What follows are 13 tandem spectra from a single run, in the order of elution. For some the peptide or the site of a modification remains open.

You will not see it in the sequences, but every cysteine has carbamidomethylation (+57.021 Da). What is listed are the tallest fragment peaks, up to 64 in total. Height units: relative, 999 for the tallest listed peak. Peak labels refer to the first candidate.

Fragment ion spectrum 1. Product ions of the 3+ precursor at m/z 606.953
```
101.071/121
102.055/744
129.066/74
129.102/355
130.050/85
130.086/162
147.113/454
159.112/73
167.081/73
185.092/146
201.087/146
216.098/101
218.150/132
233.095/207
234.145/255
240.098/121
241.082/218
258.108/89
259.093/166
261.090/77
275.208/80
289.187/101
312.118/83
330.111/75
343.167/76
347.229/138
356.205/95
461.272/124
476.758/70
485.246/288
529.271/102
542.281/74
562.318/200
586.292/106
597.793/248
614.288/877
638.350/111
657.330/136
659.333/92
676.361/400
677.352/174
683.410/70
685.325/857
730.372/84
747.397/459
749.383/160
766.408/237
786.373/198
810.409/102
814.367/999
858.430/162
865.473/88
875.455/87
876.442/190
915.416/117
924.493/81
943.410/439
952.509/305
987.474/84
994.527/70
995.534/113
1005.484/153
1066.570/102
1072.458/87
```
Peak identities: 101.071 is imm(Q), 102.055 is imm(E), 129.102 is y1-H2O, 130.086 is y1-NH3, 147.113 is y1, 201.087 is AE internal, 216.098 is NT internal, 234.145 is y2, 241.082 is EE-H2O internal, 259.093 is EE internal, 343.167 is b6^2+, 347.229 is y3, 356.205 is b3, 461.272 is y4, 485.246 is b4, 562.318 is y5, 586.292 is a5, 614.288 is b5, 657.330 is a6, 659.333 is y6-NH3, 676.361 is y6, 685.325 is b6, 730.372 is y7-NH3, 747.397 is y7, 786.373 is a7, 814.367 is b7, 858.430 is y8-H2O, 876.442 is y8, 915.416 is a8, 943.410 is b8, 987.474 is y9-H2O, 1005.484 is y9, 1072.458 is b9
Rank 1: RQAEEAEEQ[Deamidated]ANTNLSK, 99%
Modified residues: deamidation on Q9 | Intensity explained: 72% | Precursor neutral mass: 1817.837 Da

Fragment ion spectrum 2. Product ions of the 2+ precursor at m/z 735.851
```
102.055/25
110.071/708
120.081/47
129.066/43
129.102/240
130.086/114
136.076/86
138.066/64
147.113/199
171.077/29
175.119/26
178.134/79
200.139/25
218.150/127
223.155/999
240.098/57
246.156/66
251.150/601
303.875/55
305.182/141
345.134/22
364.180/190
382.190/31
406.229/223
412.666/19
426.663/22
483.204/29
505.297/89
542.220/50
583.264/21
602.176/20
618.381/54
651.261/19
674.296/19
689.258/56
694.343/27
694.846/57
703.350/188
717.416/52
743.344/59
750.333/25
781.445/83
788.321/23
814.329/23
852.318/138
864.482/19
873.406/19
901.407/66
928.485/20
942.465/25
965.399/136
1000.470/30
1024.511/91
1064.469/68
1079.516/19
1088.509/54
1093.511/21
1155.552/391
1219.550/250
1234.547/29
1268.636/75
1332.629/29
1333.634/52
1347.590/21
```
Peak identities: 110.071 is imm(H), 129.102 is y1-H2O, 130.086 is y1-NH3, 136.076 is imm(Y), 147.113 is y1, 200.139 is y2-H2O, 218.150 is y2, 223.155 is a2, 251.150 is b2, 305.182 is y3, 364.180 is b3-H2O, 382.190 is b3, 406.229 is y4, 426.663 is b6^2+, 483.204 is b7^2+, 505.297 is y5, 542.220 is b4, 583.264 is b9^2+, 602.176 is MCM[Oxidation]Y internal, 618.381 is y6, 689.258 is b5, 703.350 is parent-CH4SO^2+, 781.445 is y7, 788.321 is b6-CH4SO, 852.318 is b6, 864.482 is y8-CH4SO, 901.407 is b7-CH4SO, 928.485 is y8, 965.399 is b7, 1000.470 is b8-CH4SO, 1024.511 is y9-CH4SO, 1064.469 is b8, 1088.509 is y9, 1155.552 is y10-CH4SO, 1219.550 is y10, 1234.547 is b10-H2O, 1268.636 is y11-CH4SO, 1332.629 is y11, 1333.634 is y11 M+1
Rank 1: HIMCM[Oxidation]YLVTSAK via the M+1 peak, 99%
Modified residues: oxidation on M5 | Intensity explained: 86% | Protein's organism: Homo sapiens | Precursor neutral mass: 1469.687 Da (M+1 peak)

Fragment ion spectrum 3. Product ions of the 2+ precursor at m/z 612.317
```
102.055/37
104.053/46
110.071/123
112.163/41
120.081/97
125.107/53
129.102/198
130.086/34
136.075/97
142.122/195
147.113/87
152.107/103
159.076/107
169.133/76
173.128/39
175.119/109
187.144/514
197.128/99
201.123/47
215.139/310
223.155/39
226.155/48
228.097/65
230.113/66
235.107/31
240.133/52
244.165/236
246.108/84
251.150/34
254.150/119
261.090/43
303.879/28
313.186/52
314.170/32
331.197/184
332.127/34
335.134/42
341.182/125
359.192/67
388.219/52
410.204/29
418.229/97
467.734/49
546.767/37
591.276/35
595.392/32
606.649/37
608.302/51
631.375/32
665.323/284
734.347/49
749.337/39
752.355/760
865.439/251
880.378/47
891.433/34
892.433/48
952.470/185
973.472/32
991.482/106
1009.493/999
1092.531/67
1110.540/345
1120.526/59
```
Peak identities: 129.102 is y1-H2O, 130.086 is y1-NH3, 147.113 is y1, 159.076 is TG internal, 173.128 is SL-CO internal, 187.144 is a2, 197.128 is b2-H2O, 201.123 is SL internal, 215.139 is b2, 226.155 is y2-H2O, 228.097 is TGS-H2O internal, 244.165 is y2, 246.108 is TGS internal, 254.150 is b3-H2O, 313.186 is y3-H2O, 314.170 is y3-NH3, 331.197 is y3, 335.134 is SGW[Trp->Kynurenin] internal, 341.182 is b4-H2O, 359.192 is b4, 418.229 is y4, 467.734 is y9-H2O^2+, 546.767 is y11-H2O^2+, 591.276 is y5-NH3, 608.302 is y5, 665.323 is y6, 734.347 is y7-H2O, 752.355 is y7, 865.439 is y8, 952.470 is y9, 991.482 is y10-H2O, 1009.493 is y10, 1092.531 is y11-H2O, 1110.540 is y11
Rank 1: LTGSLSGW[Trp->Kynurenin]SSPK, 90%
Modified residues: oxidation to kynurenine on W8 | Intensity explained: 77% | Protein's organism: Homo sapiens | Precursor neutral mass: 1222.619 Da

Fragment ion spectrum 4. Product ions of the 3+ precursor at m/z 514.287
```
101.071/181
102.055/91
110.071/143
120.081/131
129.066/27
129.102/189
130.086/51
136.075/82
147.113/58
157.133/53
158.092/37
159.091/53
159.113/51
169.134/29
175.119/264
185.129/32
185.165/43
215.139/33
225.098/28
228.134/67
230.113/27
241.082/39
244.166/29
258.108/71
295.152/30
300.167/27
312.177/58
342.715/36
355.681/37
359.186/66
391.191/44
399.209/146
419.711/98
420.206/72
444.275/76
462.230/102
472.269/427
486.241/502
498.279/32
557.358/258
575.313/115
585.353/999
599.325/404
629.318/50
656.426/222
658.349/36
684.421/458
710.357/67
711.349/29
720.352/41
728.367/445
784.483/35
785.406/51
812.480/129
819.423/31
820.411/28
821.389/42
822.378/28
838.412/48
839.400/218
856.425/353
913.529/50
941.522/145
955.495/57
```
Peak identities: 101.071 is imm(Q), 102.055 is imm(E), 110.071 is imm(H), 157.133 is AL-CO internal, 158.092 is y1-NH3, 175.119 is y1, 185.129 is AL internal, 225.098 is SH internal, 228.134 is VQ internal, 230.113 is QE-CO internal, 258.108 is QE internal, 295.152 is y2-NH3, 300.167 is y5^2+, 312.177 is y2, 342.715 is b6^2+, 355.681 is y6-H2O^2+, 359.186 is b3, 399.209 is y3, 419.711 is y7-H2O^2+, 420.206 is y7-NH3^2+, 444.275 is a4, 472.269 is b4, 486.241 is y4, 557.358 is a5, 585.353 is b5, 599.325 is y5, 656.426 is a6, 684.421 is b6, 710.357 is y6-H2O, 728.367 is y6, 784.483 is a7, 812.480 is b7, 838.412 is y7-H2O, 839.400 is y7-NH3, 856.425 is y7, 913.529 is a8, 941.522 is b8, 955.495 is y8
Rank 1: RMALLVQELSSHR via the M+1 peak, 99%
Modified residues: none | Intensity explained: 82% | Protein's organism: Homo sapiens | Precursor neutral mass: 1539.839 Da (M+1 peak)

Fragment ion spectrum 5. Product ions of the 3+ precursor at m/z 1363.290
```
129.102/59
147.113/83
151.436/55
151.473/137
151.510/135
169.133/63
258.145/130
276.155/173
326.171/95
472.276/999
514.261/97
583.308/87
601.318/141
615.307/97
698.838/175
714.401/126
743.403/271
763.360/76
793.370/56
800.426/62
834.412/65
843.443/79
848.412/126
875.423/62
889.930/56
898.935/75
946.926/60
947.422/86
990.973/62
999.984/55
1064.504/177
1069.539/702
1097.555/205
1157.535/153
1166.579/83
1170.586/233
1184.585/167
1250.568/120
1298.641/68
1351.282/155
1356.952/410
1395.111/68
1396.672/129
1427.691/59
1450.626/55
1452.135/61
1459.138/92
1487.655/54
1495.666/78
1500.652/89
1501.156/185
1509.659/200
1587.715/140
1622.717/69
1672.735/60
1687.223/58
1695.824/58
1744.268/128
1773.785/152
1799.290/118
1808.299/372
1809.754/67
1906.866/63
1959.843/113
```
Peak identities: 129.102 is y1-H2O, 147.113 is y1, 258.145 is y2-H2O, 276.155 is y2, 326.171 is EPV internal, 472.276 is y4, 514.261 is b4, 583.308 is y5-H2O, 601.318 is y5, 615.307 is b5, 698.838 is b13^2+, 714.401 is y6, 743.403 is b6, 763.360 is b14^2+, 800.426 is b7, 843.443 is y7, 848.412 is b16^2+, 889.930 is b17-H2O^2+, 898.935 is b17^2+, 990.973 is b19-H2O^2+, 999.984 is b19^2+, 1064.504 is b20^2+, 1069.539 is y9, 1097.555 is b10, 1157.535 is b22^2+, 1166.579 is b11-H2O, 1170.586 is y10, 1184.585 is b11, 1250.568 is b24^2+, 1298.641 is y11, 1356.952 is parent-H2O^3+, 1395.111 is b26^2+, 1396.672 is b13, 1427.691 is y12, 1450.626 is b27-NH3^2+, 1452.135 is y26^2+, 1459.138 is b27^2+, 1500.652 is b28-H2O^2+, 1501.156 is b28-NH3^2+, 1509.659 is b28^2+, 1587.715 is y13, 1622.717 is b30^2+, 1672.735 is y31^2+, 1687.223 is b31^2+, 1695.824 is b16, 1773.785 is y15, 1799.290 is b33-H2O^2+, 1808.299 is b33^2+, 1959.843 is y17
Rank 1: EREVTKGPAESPDEGITTTEGEGECEQTPEELEPVEK via the M+1 peak, 99%
Modified residues: only the fixed ones | Intensity explained: 86% | Protein's organism: Homo sapiens | Precursor neutral mass: 4086.848 Da (M+1 peak)

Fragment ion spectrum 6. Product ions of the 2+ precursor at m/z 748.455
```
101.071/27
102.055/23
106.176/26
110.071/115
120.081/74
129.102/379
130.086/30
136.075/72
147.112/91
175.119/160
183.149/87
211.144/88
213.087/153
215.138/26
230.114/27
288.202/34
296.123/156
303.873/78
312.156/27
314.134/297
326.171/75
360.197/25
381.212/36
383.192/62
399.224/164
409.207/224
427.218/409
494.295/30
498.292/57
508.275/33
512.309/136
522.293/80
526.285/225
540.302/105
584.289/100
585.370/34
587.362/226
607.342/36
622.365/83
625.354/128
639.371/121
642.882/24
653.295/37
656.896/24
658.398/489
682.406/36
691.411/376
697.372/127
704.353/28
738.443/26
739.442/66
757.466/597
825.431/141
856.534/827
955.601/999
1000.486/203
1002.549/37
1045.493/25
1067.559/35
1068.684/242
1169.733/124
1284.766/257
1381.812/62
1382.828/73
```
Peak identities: 175.119 is y1, 183.149 is a2, 211.144 is b2, 213.087 is PD internal, 215.138 is TI internal, 288.202 is y2, 296.123 is PDT-H2O internal, 314.134 is PDT internal, 326.171 is b3, 399.224 is a4, 409.207 is b4-H2O, 427.218 is b4, 512.309 is a5, 522.293 is b5-H2O, 526.285 is PDTIV internal, 540.302 is b5, 585.370 is y11^2+, 587.362 is y5, 625.354 is PDTIVV internal, 639.371 is b6, 642.882 is y12^2+, 658.398 is y6, 682.406 is y13-H2O^2+, 691.411 is y13^2+, 738.443 is b7, 739.442 is parent-NH3^2+, 757.466 is y7, 856.534 is y8, 955.601 is y9, 1068.684 is y10, 1169.733 is y11, 1284.766 is y12, 1381.812 is y13, 1382.828 is y13 M+1
Rank 1: IPDTIVVVAGNKLR via the M+1 peak, 99%
Modified residues: none | Intensity explained: 77% | Protein's organism: Homo sapiens | Precursor neutral mass: 1494.895 Da (M+1 peak)

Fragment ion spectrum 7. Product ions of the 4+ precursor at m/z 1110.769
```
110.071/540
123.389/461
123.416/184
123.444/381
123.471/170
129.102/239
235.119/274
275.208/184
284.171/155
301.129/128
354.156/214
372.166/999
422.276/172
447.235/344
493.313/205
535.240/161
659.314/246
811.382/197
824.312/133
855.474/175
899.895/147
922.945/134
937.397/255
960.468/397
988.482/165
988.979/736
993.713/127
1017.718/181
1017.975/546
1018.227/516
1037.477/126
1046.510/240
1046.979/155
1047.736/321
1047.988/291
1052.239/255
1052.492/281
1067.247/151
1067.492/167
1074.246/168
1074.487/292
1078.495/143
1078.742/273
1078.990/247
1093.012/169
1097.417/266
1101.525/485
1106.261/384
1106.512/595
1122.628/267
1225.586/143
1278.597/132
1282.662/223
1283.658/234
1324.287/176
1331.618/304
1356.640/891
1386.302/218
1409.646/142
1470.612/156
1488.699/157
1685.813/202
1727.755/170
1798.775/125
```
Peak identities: 110.071 is imm(H), 129.102 is y1-H2O, 284.171 is y2, 354.156 is b3-H2O, 372.166 is b3, 447.235 is y3, 535.240 is YHPH internal, 659.314 is y5, 811.382 is y13^2+, 1078.495 is b18^2+, 1078.990 is b18^2+ M+1, 1106.261 is parent-NH3^4+, 1106.512 is parent-NH3^4+ M+1, 1278.597 is y32^3+, 1324.287 is y33^3+, 1331.618 is b34^3+, 1356.640 is y34^3+, 1409.646 is b24^2+
Rank 1: AYHPHCFTCVVCARPLEGTSFIVDQANRPHCVPDYHK via the M+1 peak, 60%
Precursor neutral mass: 4439.047 Da (M+1 peak)

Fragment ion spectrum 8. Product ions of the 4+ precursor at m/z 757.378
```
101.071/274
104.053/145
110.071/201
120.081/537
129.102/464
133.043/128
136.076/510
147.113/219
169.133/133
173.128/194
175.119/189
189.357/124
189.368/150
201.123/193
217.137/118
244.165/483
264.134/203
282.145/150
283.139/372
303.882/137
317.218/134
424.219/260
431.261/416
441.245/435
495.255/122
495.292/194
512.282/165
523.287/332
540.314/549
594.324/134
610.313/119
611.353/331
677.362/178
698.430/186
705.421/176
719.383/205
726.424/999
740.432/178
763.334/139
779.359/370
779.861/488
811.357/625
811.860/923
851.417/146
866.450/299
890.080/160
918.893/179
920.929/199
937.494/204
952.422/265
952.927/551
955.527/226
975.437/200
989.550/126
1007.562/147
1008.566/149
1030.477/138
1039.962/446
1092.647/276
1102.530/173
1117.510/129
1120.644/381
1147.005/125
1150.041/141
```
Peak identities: 101.071 is imm(Q), 104.053 is imm(M), 120.081 is b2-NH3^2+, 129.102 is y1-H2O, 133.043 is imm(C(cam)), 136.076 is imm(Y), 147.113 is y1, 264.134 is PPS-H2O internal, 282.145 is PPS internal, 283.139 is PGQ internal, 424.219 is TQPP internal, 610.313 is y4, 698.430 is a6, 726.424 is b6, 779.359 is y13-CH4SO^2+, 779.861 is y13-CH4SO^2+ M+1, 811.357 is y13^2+, 811.860 is y13^2+ M+1, 952.422 is y16^2+, 952.927 is y16^2+ M+1, 989.550 is b9-H2O, 1007.562 is b9, 1008.566 is b9 M+1, 1030.477 is y8, 1092.647 is a10, 1117.510 is y9, 1120.644 is b10
Rank 1: VRLQTQPPSLPGQPPM[Oxidation]YSGTFDCFRK via the M+3 peak, 80%
Precursor neutral mass: 3025.483 Da (M+3 peak)

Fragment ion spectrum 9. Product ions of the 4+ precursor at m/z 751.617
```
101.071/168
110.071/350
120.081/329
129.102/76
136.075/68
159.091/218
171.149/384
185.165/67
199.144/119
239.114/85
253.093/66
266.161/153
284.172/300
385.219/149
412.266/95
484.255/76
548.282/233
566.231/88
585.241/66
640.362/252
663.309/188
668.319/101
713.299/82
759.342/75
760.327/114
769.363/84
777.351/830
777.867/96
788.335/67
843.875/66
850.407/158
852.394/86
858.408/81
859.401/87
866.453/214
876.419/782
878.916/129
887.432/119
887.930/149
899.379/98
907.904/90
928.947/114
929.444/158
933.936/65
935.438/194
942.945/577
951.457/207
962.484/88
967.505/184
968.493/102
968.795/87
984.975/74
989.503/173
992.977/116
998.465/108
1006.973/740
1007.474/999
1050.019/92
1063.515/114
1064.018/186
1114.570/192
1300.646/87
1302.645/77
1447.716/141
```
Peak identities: 101.071 is imm(Q), 110.071 is imm(H), 120.081 is imm(F), 129.102 is y1-H2O, 136.075 is imm(Y), 159.091 is imm(W), 171.149 is a2, 199.144 is b2, 239.114 is TH internal, 253.093 is HD internal, 266.161 is y2-H2O, 284.172 is y2, 385.219 is y3, 412.266 is b4, 484.255 is b9^2+, 548.282 is y4, 640.362 is b6, 663.309 is y5, 759.342 is y6-H2O, 760.327 is y6-NH3, 777.351 is y6, 777.867 is y13^2+, 850.407 is b14^2+, 858.408 is y7-H2O, 859.401 is y7-NH3, 866.453 is b8, 876.419 is y7, 878.916 is b15^2+, 933.936 is b16-H2O^2+, 935.438 is y15-H2O^2+, 942.945 is b16^2+, 967.505 is b9, 989.503 is y8, 998.465 is b17-NH3^2+, 1006.973 is b17^2+, 1007.474 is b17^2+ M+1, 1063.515 is b18^2+, 1064.018 is b18^2+ M+1, 1114.570 is b10, 1300.646 is b11, 1302.645 is y11, 1447.716 is b12
Rank 1: VVGRPMPETFWFHDGQQIVNDYTHK via the M+2 peak, 99%
Modified residues: none | Intensity explained: 82% | Protein's organism: Homo sapiens | Precursor neutral mass: 3002.439 Da (M+2 peak)

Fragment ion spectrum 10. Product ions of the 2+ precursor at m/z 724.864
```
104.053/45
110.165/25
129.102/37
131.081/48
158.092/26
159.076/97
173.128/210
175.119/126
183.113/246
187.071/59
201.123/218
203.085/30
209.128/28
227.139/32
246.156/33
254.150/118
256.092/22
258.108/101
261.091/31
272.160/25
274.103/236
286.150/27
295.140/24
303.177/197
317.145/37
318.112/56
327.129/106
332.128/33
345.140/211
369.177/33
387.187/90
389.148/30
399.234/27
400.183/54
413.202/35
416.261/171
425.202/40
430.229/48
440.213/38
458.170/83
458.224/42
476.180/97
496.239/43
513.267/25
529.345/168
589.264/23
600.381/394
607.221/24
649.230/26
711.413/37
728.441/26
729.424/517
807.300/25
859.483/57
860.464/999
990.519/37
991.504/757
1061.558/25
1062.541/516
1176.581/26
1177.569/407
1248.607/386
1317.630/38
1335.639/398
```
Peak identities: 104.053 is imm(M), 131.081 is SA-CO internal, 158.092 is y1-NH3, 159.076 is SA internal, 173.128 is a2, 175.119 is y1, 183.113 is b2-H2O, 187.071 is AD internal, 201.123 is b2, 203.085 is AM internal, 246.156 is y2, 254.150 is b3-H2O, 256.092 is SAD-H2O internal, 258.108 is ADA internal, 261.091 is MQ[Deamidated] internal, 272.160 is b3, 274.103 is SAD internal, 286.150 is y3-NH3, 303.177 is y3, 318.112 is DAM internal, 332.128 is MQ[Deamidated]A internal, 345.140 is SADA internal, 369.177 is b4-H2O, 387.187 is b4, 389.148 is ADAM internal, 399.234 is y4-NH3, 416.261 is y4, 430.229 is a5, 440.213 is b5-H2O, 458.224 is b5, 529.345 is y5, 589.264 is b6, 600.381 is y6, 729.424 is y7, 860.464 is y8, 991.504 is y9, 1062.541 is y10, 1177.569 is y11, 1248.607 is y12, 1317.630 is y13-H2O, 1335.639 is y13
Rank 1: ISADAMMQ[Deamidated]ALLGAR, 99%
Modified residues: deamidation on Q8 | Intensity explained: 88% | Protein's organism: Homo sapiens | Precursor neutral mass: 1447.713 Da

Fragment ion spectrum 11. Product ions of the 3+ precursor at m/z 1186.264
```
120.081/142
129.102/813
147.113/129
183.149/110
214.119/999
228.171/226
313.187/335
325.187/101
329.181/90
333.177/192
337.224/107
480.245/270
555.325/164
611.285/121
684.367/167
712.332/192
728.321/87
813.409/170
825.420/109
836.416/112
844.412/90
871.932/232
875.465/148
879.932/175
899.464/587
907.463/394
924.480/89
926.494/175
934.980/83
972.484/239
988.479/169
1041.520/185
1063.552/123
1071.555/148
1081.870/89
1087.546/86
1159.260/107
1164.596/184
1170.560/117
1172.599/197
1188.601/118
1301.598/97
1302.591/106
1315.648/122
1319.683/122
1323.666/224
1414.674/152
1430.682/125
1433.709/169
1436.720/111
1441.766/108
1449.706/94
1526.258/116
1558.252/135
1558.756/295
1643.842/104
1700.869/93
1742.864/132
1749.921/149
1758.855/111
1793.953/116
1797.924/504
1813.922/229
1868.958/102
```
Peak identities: 120.081 is imm(F), 129.102 is y1-H2O, 147.113 is y1, 214.119 is b2, 228.171 is VK internal, 313.187 is b3, 325.187 is PIN internal, 329.181 is KEA internal, 333.177 is y3, 480.245 is y4, 555.325 is b5, 611.285 is y5, 684.367 is b6, 712.332 is y6, 813.409 is b7, 825.420 is y7, 844.412 is b14^2+, 879.932 is b15^2+, 899.464 is y16^2+, 926.494 is b8, 934.980 is y17^2+, 972.484 is y8, 1041.520 is b9, 1063.552 is y19^2+, 1071.555 is y9, 1081.870 is y28^3+, 1164.596 is parent-CH4SO^3+, 1170.560 is b10, 1172.599 is y10, 1315.648 is y23^2+, 1430.682 is b12, 1433.709 is y12, 1436.720 is y25^2+, 1526.258 is y27-CH4SO^2+, 1558.252 is y27^2+, 1558.756 is y27^2+ M+1, 1643.842 is y14, 1700.869 is y15, 1758.855 is b15, 1797.924 is y16, 1868.958 is y17
Rank 1: VNVKNEEIDEM[Oxidation]IKEAPGPINFTVFLTMFGEK via the M+1 peak, 98%
Modified residues: oxidation on M11 | Intensity explained: 72% | Protein's organism: Homo sapiens | Precursor neutral mass: 3555.770 Da (M+1 peak)

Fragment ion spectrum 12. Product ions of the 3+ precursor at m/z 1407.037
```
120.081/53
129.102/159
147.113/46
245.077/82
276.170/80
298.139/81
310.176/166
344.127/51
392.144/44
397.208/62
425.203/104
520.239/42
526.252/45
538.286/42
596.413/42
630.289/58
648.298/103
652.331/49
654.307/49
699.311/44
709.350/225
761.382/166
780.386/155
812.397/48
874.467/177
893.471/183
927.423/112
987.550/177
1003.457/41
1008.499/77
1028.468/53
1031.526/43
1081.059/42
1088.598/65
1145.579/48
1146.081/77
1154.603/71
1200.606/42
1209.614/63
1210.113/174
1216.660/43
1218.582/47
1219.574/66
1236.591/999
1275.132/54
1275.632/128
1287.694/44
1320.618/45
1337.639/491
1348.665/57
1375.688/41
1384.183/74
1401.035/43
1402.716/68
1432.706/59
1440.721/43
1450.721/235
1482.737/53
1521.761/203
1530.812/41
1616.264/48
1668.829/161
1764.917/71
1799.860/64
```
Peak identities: 120.081 is imm(F), 129.102 is y1-H2O, 147.113 is y1, 245.077 is b2, 276.170 is FK internal, 298.139 is PAE internal, 310.176 is y2, 344.127 is PMD internal, 392.144 is b3, 397.208 is PAEV internal, 425.203 is y3, 520.239 is b4, 526.252 is PAEVE internal, 538.286 is y4, 630.289 is b5-H2O, 648.298 is b5, 652.331 is y5, 654.307 is PAEVEQ internal, 709.350 is y6, 761.382 is b6, 780.386 is y7, 874.467 is b7, 893.471 is y8, 987.550 is b8, 1008.499 is y9, 1031.526 is b18^2+, 1081.059 is b19^2+, 1088.598 is b9, 1145.579 is b20^2+, 1146.081 is b20^2+ M+1, 1200.606 is b21-H2O^2+, 1209.614 is b21^2+, 1210.113 is b21^2+ M+1, 1216.660 is b10, 1218.582 is y11-H2O, 1219.574 is y11-NH3, 1236.591 is y11, 1275.132 is b22^2+, 1275.632 is b22^2+ M+1, 1287.694 is b11, 1320.618 is y12-NH3, 1337.639 is y12, 1348.665 is b23^2+, 1384.183 is b24^2+, 1402.716 is b12, 1432.706 is y13-H2O, 1440.721 is b25^2+, 1450.721 is y13, 1482.737 is b26-NH3^2+, 1521.761 is y14, 1530.812 is b13, 1668.829 is y15, 1764.917 is b15, 1799.860 is y16
Rank 1: DEFKQLLLTQADKFSPAEVEQMFALTPMDLAGNIDYK via the M+2 peak, 99%
Modified residues: none | Intensity explained: 92% | Protein's organism: Homo sapiens | Precursor neutral mass: 4218.089 Da (M+2 peak)

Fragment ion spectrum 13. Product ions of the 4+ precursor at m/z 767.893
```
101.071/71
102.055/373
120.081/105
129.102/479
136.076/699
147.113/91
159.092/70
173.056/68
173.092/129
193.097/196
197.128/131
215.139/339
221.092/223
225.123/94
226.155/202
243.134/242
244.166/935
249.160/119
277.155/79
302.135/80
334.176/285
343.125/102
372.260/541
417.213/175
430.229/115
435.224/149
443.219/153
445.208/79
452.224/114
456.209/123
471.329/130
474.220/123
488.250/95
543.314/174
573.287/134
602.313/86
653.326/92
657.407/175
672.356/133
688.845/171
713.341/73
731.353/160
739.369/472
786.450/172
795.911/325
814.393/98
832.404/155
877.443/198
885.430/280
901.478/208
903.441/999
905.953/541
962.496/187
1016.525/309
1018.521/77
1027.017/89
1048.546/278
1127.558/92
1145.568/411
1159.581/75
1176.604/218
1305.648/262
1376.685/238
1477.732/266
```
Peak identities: 101.071 is imm(Q), 102.055 is imm(E), 120.081 is imm(F), 129.102 is y1-H2O, 136.076 is imm(Y), 147.113 is y1, 159.092 is imm(W), 173.056 is b2, 173.092 is TA internal, 193.097 is GY-CO internal, 197.128 is TL-H2O internal, 215.139 is TL internal, 221.092 is GY internal, 225.123 is IE-H2O internal, 226.155 is y2-H2O, 243.134 is IE internal, 244.166 is y2, 249.160 is YL-CO internal, 277.155 is YL internal, 302.135 is ETA internal, 334.176 is LGY internal, 343.125 is b4-H2O, 372.260 is y3, 430.229 is KETA internal, 435.224 is GYLT internal, 443.219 is b9-H2O^2+, 452.224 is b9^2+, 456.209 is b5-H2O, 471.329 is y4, 474.220 is b5, 573.287 is b11^2+, 602.313 is b6, 653.326 is y10^2+, 657.407 is y5, 688.845 is y11^2+, 713.341 is b7-H2O, 731.353 is b7, 739.369 is y12^2+, 786.450 is y6, 795.911 is y13^2+, 814.393 is b8-H2O, 832.404 is b8, 877.443 is y14^2+, 885.430 is b9-H2O, 901.478 is y7, 903.441 is b9, 905.953 is y15^2+, 962.496 is y16^2+, 1016.525 is b10, 1027.017 is y17^2+, 1048.546 is y8, 1127.558 is b11-H2O, 1145.568 is b11, 1159.581 is y9-NH3, 1176.604 is y9, 1305.648 is y10, 1376.685 is y11, 1477.732 is y12
Rank 1: N[Deamidated]GSTLKETAIELGYLTAEQFDEWVKPK, 98%
Modified residues: deamidation on N1 | Intensity explained: 95% | Protein's organism: Homo sapiens | Precursor neutral mass: 3067.543 Da

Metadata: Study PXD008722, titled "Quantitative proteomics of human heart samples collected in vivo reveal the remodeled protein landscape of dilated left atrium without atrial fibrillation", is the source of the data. Species: Homo sapiens. The protein sample was treated with trypsin for digestion. The instrument was Q Exactive, and the fragmentation method was HCD.